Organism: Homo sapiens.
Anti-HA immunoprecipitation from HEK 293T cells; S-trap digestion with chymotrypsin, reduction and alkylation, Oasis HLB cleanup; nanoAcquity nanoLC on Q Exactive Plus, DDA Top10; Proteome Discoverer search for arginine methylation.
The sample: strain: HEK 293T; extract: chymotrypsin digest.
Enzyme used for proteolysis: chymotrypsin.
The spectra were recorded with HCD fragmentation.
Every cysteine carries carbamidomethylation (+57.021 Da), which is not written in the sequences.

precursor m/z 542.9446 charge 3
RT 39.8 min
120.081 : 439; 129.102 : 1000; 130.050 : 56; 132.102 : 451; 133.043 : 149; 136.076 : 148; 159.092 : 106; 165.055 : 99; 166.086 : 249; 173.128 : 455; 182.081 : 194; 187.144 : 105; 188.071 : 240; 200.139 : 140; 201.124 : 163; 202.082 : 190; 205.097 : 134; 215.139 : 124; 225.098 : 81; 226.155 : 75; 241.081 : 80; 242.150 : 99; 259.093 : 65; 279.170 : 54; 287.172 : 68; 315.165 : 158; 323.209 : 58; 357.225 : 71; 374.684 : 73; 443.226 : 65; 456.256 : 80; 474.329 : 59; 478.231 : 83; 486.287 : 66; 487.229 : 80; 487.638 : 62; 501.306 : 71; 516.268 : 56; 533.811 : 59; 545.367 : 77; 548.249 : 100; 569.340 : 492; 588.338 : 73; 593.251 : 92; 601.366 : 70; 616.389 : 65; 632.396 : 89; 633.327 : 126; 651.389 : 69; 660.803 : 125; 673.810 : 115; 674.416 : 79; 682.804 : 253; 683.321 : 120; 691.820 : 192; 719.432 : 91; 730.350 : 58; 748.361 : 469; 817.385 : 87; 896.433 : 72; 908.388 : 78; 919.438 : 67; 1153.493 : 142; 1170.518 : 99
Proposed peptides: {"SIRFEDCSSAKTIL": "99%"}
Elemental formula: C69H115N19O24S | Calculated mass: 1625.8083 Da | Bond coverage: 10 of 13 | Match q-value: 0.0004 | Source protein: ATP-dependent RNA helicase DHX15 (DHX15, O43143) | Residues: 220-233 | Neutral mass: 1625.812 Da | Residues whose order the peaks leave open: S1-I2, F4-E5, K11-T12
Fragment ions: 748.361 = b6, 173.128 = a2, 132.102 = y1, 120.081 = imm. F, 691.820 = b12²⁺, 201.124 = b2, 133.043 = imm. C(cam), 1153.493 = b10, 633.327 = b5, 548.249 = int RFED, 719.432 = y7, 632.396 = y6, 908.388 = b7, 545.367 = y5, 374.684 = b6²⁺, 357.225 = b3, 287.172 = int SAK, 486.287 = b4-H2O, 474.329 = y4, 730.350 = b6-H2O